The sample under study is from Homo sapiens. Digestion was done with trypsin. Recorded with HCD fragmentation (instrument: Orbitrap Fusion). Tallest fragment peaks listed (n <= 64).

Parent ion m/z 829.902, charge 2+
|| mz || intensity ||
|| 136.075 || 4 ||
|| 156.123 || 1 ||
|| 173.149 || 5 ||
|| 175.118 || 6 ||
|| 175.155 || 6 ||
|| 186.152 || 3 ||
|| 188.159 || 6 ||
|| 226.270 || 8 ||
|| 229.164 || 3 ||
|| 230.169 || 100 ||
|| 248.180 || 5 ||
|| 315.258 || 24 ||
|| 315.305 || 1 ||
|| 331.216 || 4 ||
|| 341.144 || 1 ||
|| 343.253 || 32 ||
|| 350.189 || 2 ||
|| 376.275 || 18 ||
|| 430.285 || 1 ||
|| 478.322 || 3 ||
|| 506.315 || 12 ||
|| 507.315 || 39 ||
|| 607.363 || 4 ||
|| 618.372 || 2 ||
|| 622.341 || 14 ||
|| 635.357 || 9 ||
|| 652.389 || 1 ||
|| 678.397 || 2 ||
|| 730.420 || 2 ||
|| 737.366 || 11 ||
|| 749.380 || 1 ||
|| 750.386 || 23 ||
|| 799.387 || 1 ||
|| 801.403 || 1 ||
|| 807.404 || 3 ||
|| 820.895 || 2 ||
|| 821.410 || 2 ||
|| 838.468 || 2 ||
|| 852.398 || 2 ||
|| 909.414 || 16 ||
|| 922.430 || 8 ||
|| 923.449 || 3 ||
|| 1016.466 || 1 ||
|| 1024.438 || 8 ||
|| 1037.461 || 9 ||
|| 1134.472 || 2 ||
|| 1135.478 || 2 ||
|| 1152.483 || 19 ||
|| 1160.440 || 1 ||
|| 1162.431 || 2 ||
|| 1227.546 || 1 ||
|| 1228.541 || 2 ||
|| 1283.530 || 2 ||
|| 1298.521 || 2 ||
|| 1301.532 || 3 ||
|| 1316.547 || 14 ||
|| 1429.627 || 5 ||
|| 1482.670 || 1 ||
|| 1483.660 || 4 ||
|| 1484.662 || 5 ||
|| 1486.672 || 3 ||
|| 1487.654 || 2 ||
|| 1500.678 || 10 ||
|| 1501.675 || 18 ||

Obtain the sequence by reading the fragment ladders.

The uncharged mass of the precursor at m/z 829.902 (2+) is 1657.789 Da.

The y-ion series, read from the C-terminus, with a start of 19.018 (water plus a proton):
y1 376.275: +357.257 = K(+229.16)
y2 507.315: +131.040 = M
y3 622.341: +115.026 = D
y4 737.366: +115.025 = D
y5 852.398: +115.032 = D
y6 909.414: +57.016 = G
y7 1024.438: +115.024 = D
y9 1316.547: +292.109 = maybe E + Y; order not shown
From the final y ion to the full peptide (MH+): 342.25 = L/I with the terminal +229.16

Reading the b ions from the N-terminus, with a proton (1.007) as the start:
b1 343.253: +342.246 = L/I with the terminal +229.16
b2 506.315: +163.062 = Y
b3 635.357: +129.042 = E
b4 750.386: +115.029 = D
b5 807.404: +57.018 = G
b6 922.430: +115.026 = D
b7 1037.461: +115.031 = D
b8 1152.483: +115.022 = D
b9 1283.530: +131.047 = M
What is left from the last b ion to MH+ less water: 357.26 = K(+229.16)

The matched peptide reads (tmt)-IYEDGDDDMK(tmt) and has a calculated mass of 1657.791 Da. Note that the steps do not separate L from I.

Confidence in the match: 99%
Peak identities:
- Imm-Y, 136.075
- whole tag, 230.169
- a1, 315.258
- b1, 343.253
- y1, 376.275
- a2, 478.322
- b2, 506.315
- y2, 507.315
- a3, 607.363
- y3, 622.341
- b3, 635.357
- y4, 737.366
- b4, 750.386
- b5, 807.404
- precursor-H2O++, 820.895
- y5, 852.398
- y6, 909.414
- b6, 922.430
- y7, 1024.438
- b7, 1037.461
- b8-H2O, 1134.472
- y8-H2O, 1135.478
- b8, 1152.483
- b9, 1283.530
- y9, 1316.547